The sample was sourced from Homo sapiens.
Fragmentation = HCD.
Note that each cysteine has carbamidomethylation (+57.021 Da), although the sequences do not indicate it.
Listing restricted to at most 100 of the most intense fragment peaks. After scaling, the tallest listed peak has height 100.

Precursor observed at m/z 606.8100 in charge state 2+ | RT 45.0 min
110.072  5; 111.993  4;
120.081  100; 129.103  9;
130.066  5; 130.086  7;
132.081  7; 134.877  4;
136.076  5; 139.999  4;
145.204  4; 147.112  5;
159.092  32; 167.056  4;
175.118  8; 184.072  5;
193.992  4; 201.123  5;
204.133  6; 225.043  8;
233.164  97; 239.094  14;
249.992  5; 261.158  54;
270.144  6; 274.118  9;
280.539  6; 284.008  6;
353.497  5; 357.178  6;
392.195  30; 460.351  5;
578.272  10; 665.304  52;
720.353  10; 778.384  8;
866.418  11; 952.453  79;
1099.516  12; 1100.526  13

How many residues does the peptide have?
11 residues.

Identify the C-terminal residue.
K = lysine.

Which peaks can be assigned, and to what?
147.11 → y1 +K
204.13 → y2 +G
392.20 → y4 +MG
578.27 → y5 +W
665.30 → y6 +S
778.38 → y7 +I
1099.52 → y10 +FSS
261.16 → b2 +IF
952.45 → b8
129.10 → y1-H2O
130.09 → y1-NH3
233.16 → a2
201.12 → internal-SI
274.12 → internal-SW
120.08 → Imm-F
159.09 → Imm-W
1100.53 → y10 isotope

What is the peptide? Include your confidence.
IFSSISWMGGK, 0.99

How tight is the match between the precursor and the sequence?
Theoretical m/z 606.8077; mass error +3.8 ppm.

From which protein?
Cell cycle control protein 50B (TMEM30B, Q3MIR4), residues 303 to 313.

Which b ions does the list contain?
b2 and b8.

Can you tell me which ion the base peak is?
You are looking at Imm-F at m/z 120.081, which corresponds to the immonium ion of phenylalanine.